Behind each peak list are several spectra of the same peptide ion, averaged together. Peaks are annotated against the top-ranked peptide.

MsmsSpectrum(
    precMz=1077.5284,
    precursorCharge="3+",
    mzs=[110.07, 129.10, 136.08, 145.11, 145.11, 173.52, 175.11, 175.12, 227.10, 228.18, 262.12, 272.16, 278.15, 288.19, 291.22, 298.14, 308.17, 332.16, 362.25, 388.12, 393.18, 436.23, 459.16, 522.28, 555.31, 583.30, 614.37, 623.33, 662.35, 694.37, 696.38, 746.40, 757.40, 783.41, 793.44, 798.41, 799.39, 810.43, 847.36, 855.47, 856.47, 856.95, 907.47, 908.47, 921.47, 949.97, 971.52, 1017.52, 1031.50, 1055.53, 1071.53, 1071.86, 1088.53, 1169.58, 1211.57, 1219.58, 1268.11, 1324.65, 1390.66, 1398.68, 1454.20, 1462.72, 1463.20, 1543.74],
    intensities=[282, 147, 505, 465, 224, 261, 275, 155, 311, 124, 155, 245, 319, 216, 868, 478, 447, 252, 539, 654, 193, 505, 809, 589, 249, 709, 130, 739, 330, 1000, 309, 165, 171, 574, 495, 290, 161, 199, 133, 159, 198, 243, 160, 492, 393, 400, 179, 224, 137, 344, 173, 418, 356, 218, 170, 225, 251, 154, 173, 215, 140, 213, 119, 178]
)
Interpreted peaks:
m/z 136.08: Imm-Y
m/z 145.11: whole tag
m/z 262.12: int. NF
m/z 272.16: int. VAT
m/z 291.22: y1
m/z 308.17: b1
m/z 362.25: y2
m/z 436.23: b2
m/z 522.28: y3
m/z 555.31: a3
m/z 583.30: b3
m/z 623.33: y4
m/z 662.35: b9^2
m/z 694.37: y5
m/z 696.38: b4
m/z 783.41: b11^2
m/z 793.44: y6
m/z 810.43: b5
m/z 856.95: b12^2
m/z 908.47: y7
m/z 921.47: b13^2
m/z 949.97: b14^2
m/z 1031.50: b15^2
m/z 1055.53: y8
m/z 1071.53: prec-18^3
m/z 1071.86: prec-17^3
m/z 1088.53: b16^2
m/z 1169.58: y9
m/z 1219.58: b18^2
m/z 1268.11: y20^2
m/z 1324.65: y21^2
Plausible peptides:
#1 [+144.1021]-YQFINIERDLEFEGYNFDVATC[+57.0215]AK[+144.1021]: 0.99
Mods: an iTRAQ 4-plex tag on the N-terminus, carbamidomethylation on C22 and an iTRAQ 4-plex tag on K24
Elemental formula: C141[13C]6H216N34[15N]2O44S
Backbone bonds with an ion: 19 of 23
From protein: Profilin (Pfn, Q8I2J4)
Stretches of unproven order: I6-D9, L10-E11

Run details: The analysed material came from Plasmodium falciparum. MS/MS fragmentation: HCD.